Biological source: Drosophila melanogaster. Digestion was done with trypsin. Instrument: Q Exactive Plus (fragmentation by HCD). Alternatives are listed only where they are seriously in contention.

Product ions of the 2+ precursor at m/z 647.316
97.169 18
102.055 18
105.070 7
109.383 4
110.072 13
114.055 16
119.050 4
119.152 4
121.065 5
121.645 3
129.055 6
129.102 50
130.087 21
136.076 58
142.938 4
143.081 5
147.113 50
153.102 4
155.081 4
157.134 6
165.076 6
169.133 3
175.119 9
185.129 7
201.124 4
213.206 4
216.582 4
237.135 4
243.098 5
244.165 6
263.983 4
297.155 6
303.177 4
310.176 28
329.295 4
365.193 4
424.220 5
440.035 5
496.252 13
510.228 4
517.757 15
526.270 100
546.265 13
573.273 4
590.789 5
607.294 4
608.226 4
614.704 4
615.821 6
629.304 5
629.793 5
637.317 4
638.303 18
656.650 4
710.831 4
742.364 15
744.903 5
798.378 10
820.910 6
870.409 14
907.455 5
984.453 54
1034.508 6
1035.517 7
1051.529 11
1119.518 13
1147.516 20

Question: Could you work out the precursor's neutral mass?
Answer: From (m/z − 1.00728) × 2 we get 1292.617 Da.

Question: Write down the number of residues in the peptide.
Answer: Residues: 11.

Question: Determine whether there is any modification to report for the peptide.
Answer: Yes. Mods: acetylation on the N-terminus.

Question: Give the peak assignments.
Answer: 147.113 y1, 310.176 y2, 424.220 y3, 798.378 y7, 1051.529 y9, 526.270 y9++, 590.789 y10++, 114.055 b1, 243.098 b2, 496.252 b4, 297.155 b5++, 870.409 b8, 984.453 b9, 1147.516 b10, 129.102 y1-H2O, 130.087 y1-NH3, 1034.508 y9-NH3, 517.757 y9-NH3++, 1119.518 a10, 155.081 internal PG, 102.055 E immonium, 136.076 Y immonium, 1035.517 y9-NH3 isotope

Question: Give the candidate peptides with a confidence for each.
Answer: (ac)-AEPRPGGYNYK - near certain

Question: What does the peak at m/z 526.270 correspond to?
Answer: The signal at m/z 526.270 corresponds to y9++, namely the last 9 residues (PRPGGYNYK), charge 2+.